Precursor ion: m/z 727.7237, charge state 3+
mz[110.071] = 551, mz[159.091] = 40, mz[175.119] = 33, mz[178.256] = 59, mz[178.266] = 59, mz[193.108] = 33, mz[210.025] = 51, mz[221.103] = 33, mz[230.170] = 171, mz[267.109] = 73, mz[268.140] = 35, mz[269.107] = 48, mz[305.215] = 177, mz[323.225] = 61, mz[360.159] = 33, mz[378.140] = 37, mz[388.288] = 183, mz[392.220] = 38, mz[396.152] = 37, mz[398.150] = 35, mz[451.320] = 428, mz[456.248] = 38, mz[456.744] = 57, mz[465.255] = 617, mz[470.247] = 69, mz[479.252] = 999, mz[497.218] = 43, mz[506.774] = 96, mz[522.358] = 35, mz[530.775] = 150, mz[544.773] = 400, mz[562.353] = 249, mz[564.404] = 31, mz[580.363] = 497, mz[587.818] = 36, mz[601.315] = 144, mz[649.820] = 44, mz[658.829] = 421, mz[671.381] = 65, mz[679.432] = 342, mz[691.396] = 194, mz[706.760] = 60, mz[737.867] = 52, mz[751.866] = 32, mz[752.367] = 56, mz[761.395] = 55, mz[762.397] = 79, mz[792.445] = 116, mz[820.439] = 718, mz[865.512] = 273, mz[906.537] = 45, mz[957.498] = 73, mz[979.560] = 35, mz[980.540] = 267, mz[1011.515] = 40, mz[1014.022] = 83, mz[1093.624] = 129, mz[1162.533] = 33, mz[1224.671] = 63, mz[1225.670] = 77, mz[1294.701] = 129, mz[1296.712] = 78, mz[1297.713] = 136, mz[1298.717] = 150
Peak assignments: y1+ at 451.32, y2+ at 580.36, y3+ at 679.43, y4+ at 865.51, y5+ at 980.54, y6+ at 1093.62, y7+ at 1224.67, b2+ at 562.35, b3+ at 691.40, b4+ at 820.44, b5+ at 957.50, b5++ at 479.25, b6++ at 544.77, b7++ at 601.32, b8++ at 658.83, b9++ at 751.87, b5-H2O++ at 470.25, b8-H2O++ at 649.82, a4+ at 792.45, internal EH at 267.11, internal HM at 269.11, internal MID at 360.16, internal EEH-H2O at 378.14, internal EEH at 396.15, internal EHM at 398.15, internal HMID at 497.22, imm H at 110.07, imm W at 159.09, whole tag at 305.22, b9++ isotope at 752.37, y7+ isotope at 1225.67
Sequence: K[TMTpro]EEEHMIDWVEK[TMTpro] 0.70 / [TMTpro]-KEEEHMIDWVEK[TMTpro] 0.25
Localization is not certain.
Neutral mass: 2180.149 Da

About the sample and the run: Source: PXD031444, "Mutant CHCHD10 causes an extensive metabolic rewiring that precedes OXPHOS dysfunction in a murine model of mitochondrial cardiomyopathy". This sample is of Mus musculus origin. Sample details: material: heart. Digested with trypsin. The instrument in this experiment was Orbitrap Fusion Lumos; ions were fragmented by HCD.